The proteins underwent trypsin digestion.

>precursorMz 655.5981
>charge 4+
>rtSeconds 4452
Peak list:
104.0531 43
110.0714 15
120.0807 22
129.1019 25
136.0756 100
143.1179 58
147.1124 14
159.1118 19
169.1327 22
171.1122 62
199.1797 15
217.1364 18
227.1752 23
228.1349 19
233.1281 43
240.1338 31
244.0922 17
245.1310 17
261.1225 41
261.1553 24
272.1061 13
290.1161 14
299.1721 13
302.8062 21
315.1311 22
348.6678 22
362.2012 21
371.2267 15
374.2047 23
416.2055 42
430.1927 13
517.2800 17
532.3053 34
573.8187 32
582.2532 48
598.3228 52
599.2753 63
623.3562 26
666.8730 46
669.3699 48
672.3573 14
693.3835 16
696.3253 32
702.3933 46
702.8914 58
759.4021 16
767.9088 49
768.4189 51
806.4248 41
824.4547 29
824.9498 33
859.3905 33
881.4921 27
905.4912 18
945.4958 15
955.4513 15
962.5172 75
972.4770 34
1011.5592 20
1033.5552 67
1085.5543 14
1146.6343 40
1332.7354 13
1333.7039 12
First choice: VAGADANPYLLMASVLAGVHHGLTNK
Est. probability: 0.99
Modifications: none
Molecular formula: C116H187N33O34S
Explained intensity: 81%
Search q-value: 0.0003
Stretches of unproven order: V1-A2, D5-N7, G22-L23
Labelled peaks:
- imm. M, 104.0531
- imm. H, 110.0714
- y1-H2O, 129.1019
- imm. Y, 136.0756
- a2, 143.1179
- y1, 147.1124
- b2, 171.1122
- LL-CO internal, 199.1797
- LM-CO internal, 217.1364
- LL internal, 227.1752
- b3, 228.1349
- PY-CO internal, 233.1281
- GAD internal, 244.0922
- LM internal, 245.1310
- PY internal, 261.1225
- y2, 261.1553
- MAS-H2O internal, 272.1061
- MAS internal, 290.1161
- b4, 299.1721
- AGAD internal, 315.1311
- y3, 362.2012
- ASVL internal, 371.2267
- PYL internal, 374.2047
- y10²⁺, 517.2800
- y5, 532.3053
- y11²⁺, 573.8187
- b7-NH3, 582.2532
- b7, 599.2753
- y12²⁺, 623.3562
- y13²⁺, 666.8730
- y6, 669.3699
- y14-H2O²⁺, 693.3835
- b8, 696.3253
- y14²⁺, 702.3933
- y14²⁺+i, 702.8914
- y15-NH3²⁺, 759.4021
- y15²⁺, 767.9088
- y7, 806.4248
- y16²⁺, 824.4547
- y16²⁺+i, 824.9498
- b9, 859.3905
- y8, 905.4912
- y9-NH3, 945.4958
- b10-NH3, 955.4513
- y9, 962.5172
- b10, 972.4770
- y10, 1033.5552
- b11, 1085.5543
- y11, 1146.6343
- y13, 1332.7354